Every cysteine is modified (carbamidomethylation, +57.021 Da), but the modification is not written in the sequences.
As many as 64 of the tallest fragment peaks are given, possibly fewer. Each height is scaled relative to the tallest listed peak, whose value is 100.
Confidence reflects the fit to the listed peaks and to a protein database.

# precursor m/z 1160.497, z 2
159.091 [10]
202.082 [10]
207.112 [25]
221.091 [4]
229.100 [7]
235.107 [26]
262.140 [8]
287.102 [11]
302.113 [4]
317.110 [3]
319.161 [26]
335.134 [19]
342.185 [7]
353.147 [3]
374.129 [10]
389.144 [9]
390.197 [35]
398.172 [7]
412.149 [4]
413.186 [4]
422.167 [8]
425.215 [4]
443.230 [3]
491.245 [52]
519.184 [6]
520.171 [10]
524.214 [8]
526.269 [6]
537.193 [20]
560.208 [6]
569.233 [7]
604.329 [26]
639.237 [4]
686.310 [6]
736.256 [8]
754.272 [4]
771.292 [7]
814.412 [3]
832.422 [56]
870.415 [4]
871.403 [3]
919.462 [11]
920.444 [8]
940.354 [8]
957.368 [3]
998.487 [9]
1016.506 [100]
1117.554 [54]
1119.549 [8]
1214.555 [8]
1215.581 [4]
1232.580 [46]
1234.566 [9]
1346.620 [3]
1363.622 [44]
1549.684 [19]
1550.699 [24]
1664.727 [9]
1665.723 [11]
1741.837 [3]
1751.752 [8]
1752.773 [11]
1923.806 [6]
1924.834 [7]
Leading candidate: AYYGNSDWMDTPSPMLTAGDK (prob. 99%)
Mods: none
Molecular formula: C101H146N24O35S2
Calculated monoisotopic mass: 2318.9824 Da
Explained intensity: 76%
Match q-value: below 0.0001
Organism: Ruegeria pomeroyi
Order not shown by the fragments: A1-Y2, G4-N5, P12-S13, P14-M15, D20-K21
Assignments: y2 = 262.140, y3 = 319.161, y4 = 390.197, y5 = 491.245, y6 = 604.329, y8 = 832.422, y10 = 1016.506, y11 = 1117.554, y12 = 1232.580, y13 = 1363.622, y15 = 1664.727, y16 = 1751.752, b2 = 235.107, b3 = 398.172, b5 = 569.233, b7 = 771.292, b8 = 957.368, y8-H2O = 814.412, y10-H2O = 998.487, b6-NH3 = 639.237, b7-NH3 = 754.272, b8-NH3 = 940.354, a2 = 207.112, internal-NS = 202.082, internal-YG = 221.091, internal-PM = 229.100, internal-DW = 302.113, internal-NSD = 317.110, internal-YGN = 335.134, internal-PML = 342.185, internal-GNSD = 374.129, internal-SDW = 389.144, internal-PSPM = 413.186, internal-YGNS = 422.167, internal-PMLT = 443.230, internal-PSPML = 526.269, imm(W) = 159.091, y15 13C = 1665.723

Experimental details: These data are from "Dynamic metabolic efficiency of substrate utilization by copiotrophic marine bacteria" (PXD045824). Species in the dataset: Alteromonas macleodii and Ruegeria pomeroyi DSS-3. Experimental condition: strain: DSS-3; material: cells; medium: acetate. Enzymatic digestion was performed using trypsin. Instrument for these spectra: Orbitrap Fusion.